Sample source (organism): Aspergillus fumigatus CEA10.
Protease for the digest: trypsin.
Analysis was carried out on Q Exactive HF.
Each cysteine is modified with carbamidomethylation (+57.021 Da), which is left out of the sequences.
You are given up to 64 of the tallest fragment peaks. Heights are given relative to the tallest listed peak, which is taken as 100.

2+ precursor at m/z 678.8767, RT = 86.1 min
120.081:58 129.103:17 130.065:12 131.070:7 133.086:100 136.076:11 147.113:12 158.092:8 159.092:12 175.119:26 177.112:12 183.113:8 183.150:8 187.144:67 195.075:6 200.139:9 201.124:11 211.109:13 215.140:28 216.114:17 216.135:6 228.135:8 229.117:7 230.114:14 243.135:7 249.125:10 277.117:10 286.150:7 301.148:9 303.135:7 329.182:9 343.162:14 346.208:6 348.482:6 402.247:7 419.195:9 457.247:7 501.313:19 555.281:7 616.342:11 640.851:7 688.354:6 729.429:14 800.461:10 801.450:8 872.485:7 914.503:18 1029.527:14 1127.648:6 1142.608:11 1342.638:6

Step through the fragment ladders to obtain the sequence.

The precursor appears at m/z 678.8767 with charge 2+; its neutral mass is 1355.739 Da.

y series, reading in from the C-terminus, initial value water plus a proton (19.018):
y1 175.119: +156.101 = R
y3 402.247: +227.128 = perhaps A + R, or L/I + N, or Q + V (order unknown)
y4 501.313: +99.066 = V
y5 616.342: +115.029 = D
y6 729.429: +113.087 = L/I
y7 800.461: +71.032 = A
y8 914.503: +114.042 = N
y9 1029.527: +115.024 = D
y10 1142.608: +113.081 = L/I
Taking the last y ion from MH+ leaves 214.14 = perhaps L/I + T (order unknown)

What the steps support is <214.14>LDNALDV<227.128>R; they leave the rest open. Any L could be I.

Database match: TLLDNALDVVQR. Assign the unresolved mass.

214.14 = TL (calculated 214.132)
227.128 = VQ (calculated 227.127)
Its calculated mass is 1355.741 Da, and the precursor gives 1355.739.

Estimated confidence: 99%
Peak labels: 158.092 -> y1-17, 175.119 -> y1, 187.144 -> a2, 215.140 -> b2, 286.150 -> y2-17, 343.162 -> internal LDN, 402.247 -> y3, 501.313 -> y4, 616.342 -> y5, 729.429 -> y6, 800.461 -> y7, 914.503 -> y8, 1029.527 -> y9, 1142.608 -> y10